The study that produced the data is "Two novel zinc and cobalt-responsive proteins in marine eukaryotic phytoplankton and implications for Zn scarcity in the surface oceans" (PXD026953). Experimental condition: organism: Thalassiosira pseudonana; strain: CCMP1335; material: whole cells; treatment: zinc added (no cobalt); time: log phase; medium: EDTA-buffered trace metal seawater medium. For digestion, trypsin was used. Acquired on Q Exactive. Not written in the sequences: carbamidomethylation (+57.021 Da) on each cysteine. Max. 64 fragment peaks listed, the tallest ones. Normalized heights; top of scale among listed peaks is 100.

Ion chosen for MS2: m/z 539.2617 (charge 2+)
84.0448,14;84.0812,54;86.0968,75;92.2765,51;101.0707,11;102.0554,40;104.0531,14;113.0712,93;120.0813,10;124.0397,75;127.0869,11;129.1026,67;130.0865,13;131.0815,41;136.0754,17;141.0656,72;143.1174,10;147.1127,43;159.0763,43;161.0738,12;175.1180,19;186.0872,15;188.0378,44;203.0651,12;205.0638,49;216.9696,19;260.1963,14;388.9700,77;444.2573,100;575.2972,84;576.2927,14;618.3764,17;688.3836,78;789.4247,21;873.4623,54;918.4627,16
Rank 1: GM(+15.99)GQIMPTAR, probability 0.99
Modified residues: oxidation on M2
Monoisotopic mass: 1076.5107 Da
Precursor mass error: -1.7 ppm
Share of listed intensity explained: 41%
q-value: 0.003
Measured neutral mass: 1076.509 Da
Ions assigned: 175.12 is y1 +R, 444.26 is y4 +PTA, 575.30 is y5 +M, 688.38 is y6 +I, 873.46 is y8 +GQ, 205.06 is b2 +GM(+15.99), 141.07 is b2-CH4SO, 84.04 is Q-NH3 immonium, 86.10 is L/I immonium, 101.07 is Q immonium, 104.05 is M immonium